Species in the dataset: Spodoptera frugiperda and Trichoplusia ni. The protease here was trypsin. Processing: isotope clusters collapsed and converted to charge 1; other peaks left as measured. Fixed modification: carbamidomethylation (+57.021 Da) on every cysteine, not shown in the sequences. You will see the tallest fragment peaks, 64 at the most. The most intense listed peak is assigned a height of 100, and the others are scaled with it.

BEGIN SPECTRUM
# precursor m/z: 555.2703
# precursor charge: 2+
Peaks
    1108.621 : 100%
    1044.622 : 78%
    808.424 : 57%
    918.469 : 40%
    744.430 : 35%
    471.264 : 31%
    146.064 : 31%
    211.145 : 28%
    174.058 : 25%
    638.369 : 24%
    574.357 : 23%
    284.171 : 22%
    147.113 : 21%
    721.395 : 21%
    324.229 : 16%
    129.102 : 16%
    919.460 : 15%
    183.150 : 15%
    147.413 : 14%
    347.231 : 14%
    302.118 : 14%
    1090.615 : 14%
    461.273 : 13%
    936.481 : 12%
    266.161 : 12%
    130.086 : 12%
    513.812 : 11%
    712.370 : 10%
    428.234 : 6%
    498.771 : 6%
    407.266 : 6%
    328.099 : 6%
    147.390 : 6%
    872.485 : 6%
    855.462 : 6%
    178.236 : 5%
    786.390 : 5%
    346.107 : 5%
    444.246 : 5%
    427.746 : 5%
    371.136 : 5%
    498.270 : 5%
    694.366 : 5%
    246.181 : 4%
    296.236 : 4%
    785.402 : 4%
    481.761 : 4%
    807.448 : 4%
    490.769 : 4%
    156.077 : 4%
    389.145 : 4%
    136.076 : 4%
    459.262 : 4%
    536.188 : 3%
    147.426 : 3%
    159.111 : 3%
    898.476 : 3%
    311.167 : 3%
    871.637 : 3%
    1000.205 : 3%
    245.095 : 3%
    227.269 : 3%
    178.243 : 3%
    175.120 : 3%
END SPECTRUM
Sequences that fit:
* [Acetyl]-MQSM[Oxidation]INTVK, 0.99
Modifications: acetylation on the N-terminus and oxidation on M4
Theoretical neutral mass: 1108.5257 Da
Bonds covered: 8 of 8
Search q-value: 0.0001
Protein match: Ubiquitin-like-conjugating enzyme ATG3 (LOC113493077, A0A7E5VEJ6)
Organism: Trichoplusia ni
Matched peaks: 147.113 = y1, 246.181 = y2, 347.231 = y3, 461.273 = y4, 574.357 = y5, 721.395 = y6, 808.424 = y7, 936.481 = y8, 174.058 = b1, 302.118 = b2, 389.145 = b3, 536.188 = b4, 129.102 = y1-18, 130.086 = y1-17, 444.246 = y4-17, 744.430 = y7-64, 872.485 = y8-64, 918.469 = y8-18, 919.460 = y8-17, 371.136 = b3-18, 146.064 = a1